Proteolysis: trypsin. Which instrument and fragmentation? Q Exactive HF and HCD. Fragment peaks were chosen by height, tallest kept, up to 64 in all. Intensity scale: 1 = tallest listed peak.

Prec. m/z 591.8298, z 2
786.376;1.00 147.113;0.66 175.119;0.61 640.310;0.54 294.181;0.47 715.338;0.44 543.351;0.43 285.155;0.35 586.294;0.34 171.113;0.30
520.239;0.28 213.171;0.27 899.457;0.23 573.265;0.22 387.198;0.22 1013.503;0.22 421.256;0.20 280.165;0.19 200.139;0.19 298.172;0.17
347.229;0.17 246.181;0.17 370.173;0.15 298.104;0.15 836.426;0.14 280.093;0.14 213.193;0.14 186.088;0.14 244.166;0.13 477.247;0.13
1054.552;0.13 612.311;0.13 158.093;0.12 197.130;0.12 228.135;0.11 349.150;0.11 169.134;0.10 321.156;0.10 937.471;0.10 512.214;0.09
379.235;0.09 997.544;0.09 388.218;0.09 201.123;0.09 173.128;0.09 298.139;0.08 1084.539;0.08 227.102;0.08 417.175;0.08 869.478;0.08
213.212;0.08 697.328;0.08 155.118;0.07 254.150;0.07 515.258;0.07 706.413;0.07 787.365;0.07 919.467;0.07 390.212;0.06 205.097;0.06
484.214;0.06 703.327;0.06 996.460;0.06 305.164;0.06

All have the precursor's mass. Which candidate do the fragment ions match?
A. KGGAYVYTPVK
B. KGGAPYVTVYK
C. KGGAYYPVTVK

KGGAYYPVTVK, option C.

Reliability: firm, 99%
Ions assigned: 147.113 [y1+] | 186.088 [internal GGA] | 246.181 [y2+] | 347.229 [y3+] | 349.150 [internal GGAY] | 477.247 [b5+] | 543.351 [y5+] | 612.311 [a6+] | 640.310 [b6+] | 706.413 [y6+] | 836.426 [b8+] | 869.478 [y7+] | 919.467 [b9-H2O+] | 937.471 [b9+] | 997.544 [y9+] | 1054.552 [y10+]